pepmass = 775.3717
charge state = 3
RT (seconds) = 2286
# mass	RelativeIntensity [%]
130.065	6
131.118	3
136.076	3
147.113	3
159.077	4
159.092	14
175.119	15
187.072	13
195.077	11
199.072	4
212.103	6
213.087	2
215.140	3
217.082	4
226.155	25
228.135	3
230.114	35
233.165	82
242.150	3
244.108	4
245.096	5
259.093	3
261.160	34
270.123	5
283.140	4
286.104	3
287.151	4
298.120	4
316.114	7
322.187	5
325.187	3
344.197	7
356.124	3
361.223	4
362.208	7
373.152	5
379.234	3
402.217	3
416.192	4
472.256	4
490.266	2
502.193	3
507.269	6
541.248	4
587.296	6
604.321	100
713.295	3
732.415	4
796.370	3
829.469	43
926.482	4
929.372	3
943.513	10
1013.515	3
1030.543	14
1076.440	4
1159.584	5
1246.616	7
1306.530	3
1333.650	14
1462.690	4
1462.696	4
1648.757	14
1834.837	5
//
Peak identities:
| m/z | ion |
|---|---|
| 175.119 | y1 +R |
| 322.187 | y2 +F |
| 507.269 | y4 +GQ |
| 604.321 | y5 +P |
| 732.415 | y6 +K |
| 829.469 | y7 +P |
| 943.513 | y8 +N |
| 472.256 | y8 2+ |
| 1030.543 | y9 +S |
| 1159.584 | y10 +E |
| 1246.616 | y11 +S |
| 1333.650 | y12 +S |
| 1462.690 | y13 +E |
| 796.370 | y14 2+ +E |
| 1648.757 | y15 +G |
| 1834.837 | y16 +W |
| 261.160 | b2 +FI |
| 362.208 | b3 +T |
| 490.266 | b4 +Q |
| 587.296 | y5-NH3 |
| 926.482 | y8-NH3 |
| 1013.515 | y9-NH3 |
| 344.197 | b3-H2O |
| 233.165 | a2 |
| 159.077 | internal GE-CO |
| 187.072 | internal GE |
| 199.072 | internal ES-H2O |
| 212.103 | internal NP |
| 215.140 | internal IT |
| 217.082 | internal ES |
| 226.155 | internal PK |
| 230.114 | internal TQ |
| 244.108 | internal WG |
| 259.093 | internal EE |
| 283.140 | internal PGQ |
| 316.114 | internal GEE |
| 373.152 | internal WGE |
| 416.192 | internal TQW |
| 502.193 | internal WGEE |
| 159.092 | imm W |
Possible identities:
1) FITQWGEESSESNPKPGQFR	99%
Modifications: none | Bonds covered: 17 of 19 | Precursor neutral mass: 2323.093 Da

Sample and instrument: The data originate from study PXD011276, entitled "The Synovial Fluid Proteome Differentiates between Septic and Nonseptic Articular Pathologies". Material from Equus caballus was analysed. Sample details: material: synovial fluid; health: healthy; collection: post mortem, abattoir; extract: ProteoMiner low-abundance protein enrichment, on-bead tryptic digest. Proteins were proteolysed with trypsin. For these measurements the instrument was Q Exactive.